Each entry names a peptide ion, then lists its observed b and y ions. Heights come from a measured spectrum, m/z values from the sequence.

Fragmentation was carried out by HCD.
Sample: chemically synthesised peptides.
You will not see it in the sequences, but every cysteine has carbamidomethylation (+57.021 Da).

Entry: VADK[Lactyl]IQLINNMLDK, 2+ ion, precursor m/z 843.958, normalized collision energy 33
147.113 | 21 [y1]
171.113 | 23 [b2]
262.140 | 28 [y2]
286.140 | 14 [b3]
375.224 | 26 [y3]
486.256 | 65 [b4]
506.264 | 20 [y4]
599.340 | 19 [b5]
620.307 | 23 [y5]
727.398 | 12 [b6]
734.350 | 71 [y6]
840.483 | 14 [b7]
847.434 | 66 [y7]
960.518 | 67 [y8]
1088.577 | 100 [y9]
1181.652 | 2 [b10]
1201.661 | 63 [y10]
1401.777 | 6 [y11]
1516.804 | 11 [y12]

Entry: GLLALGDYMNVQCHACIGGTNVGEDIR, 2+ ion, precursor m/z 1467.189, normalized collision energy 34
175.119 | 42 [y1]
284.197 | 31 [b3]
288.203 | 100 [y2]
355.234 | 24 [b4]
589.294 | 22 [y5]
1017.496 | 56 [y10]
1130.580 | 22 [y11]
1290.611 | 26 [y12]
1361.648 | 26 [y13]
1498.707 | 30 [y14]
1658.737 | 15 [y15]

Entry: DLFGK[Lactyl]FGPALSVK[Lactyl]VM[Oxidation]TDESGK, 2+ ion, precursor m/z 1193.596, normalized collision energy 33
147.113 | 13 [y1]
204.134 | 20 [y2]
229.118 | 73 [b2]
291.166 | 50 [y3]
376.187 | 72 [b3]
420.209 | 33 [y4]
433.208 | 63 [b4]
535.236 | 31 [y5]
633.324 | 69 [b5]
636.284 | 64 [y6]
775.393 | 8 [y14^2]
780.393 | 14 [b6]
783.319 | 95 [y7]
837.414 | 12 [b7]
882.387 | 84 [y8]
1005.504 | 9 [b9]
1082.503 | 98 [y9]
1118.588 | 25 [b10]
1181.572 | 33 [y10]
1205.620 | 45 [b11]
1268.604 | 100 [y11]
1381.688 | 34 [y12]
1452.725 | 9 [y13]
1549.778 | 60 [y14]
1606.799 | 82 [y15]
1753.868 | 33 [y16]

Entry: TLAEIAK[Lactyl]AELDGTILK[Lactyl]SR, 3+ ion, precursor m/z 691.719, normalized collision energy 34
175.119 | 19 [y1]
215.139 | 41 [b2]
262.151 | 27 [y2]
286.176 | 18 [b3]
288.179 | 3 [y4^2]
344.721 | 2 [y5^2]
400.232 | 5 [b7^2]
415.219 | 21 [b4]
462.267 | 51 [y3]
500.271 | 1 [b9^2]
528.303 | 10 [b5]
575.351 | 100 [y4]
599.340 | 12 [b6]
688.435 | 44 [y5]
789.483 | 15 [y6]
799.456 | 12 [b7]
846.504 | 55 [y7]
870.493 | 8 [b8]
961.531 | 65 [y8]
999.536 | 8 [b9]
1074.615 | 22 [y9]
1112.620 | 2 [b10]
1203.658 | 11 [y10]
1227.647 | 1 [b11]
1274.695 | 14 [y11]
1474.811 | 1 [y12]
1545.848 | 2 [y13]

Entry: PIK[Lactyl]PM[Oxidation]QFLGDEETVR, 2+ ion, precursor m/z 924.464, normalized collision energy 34
175.119 | 39 [y1]
211.144 | 29 [b2]
274.187 | 4 [y2]
375.235 | 9 [y3]
411.260 | 100 [b3]
504.278 | 9 [y4]
633.320 | 41 [y5]
719.338 | 34 [y12^2]
805.369 | 57 [y7]
819.396 | 15 [y13^2]
918.453 | 40 [y8]
1065.521 | 37 [y9]
1193.580 | 32 [y10]
1437.668 | 86 [y12]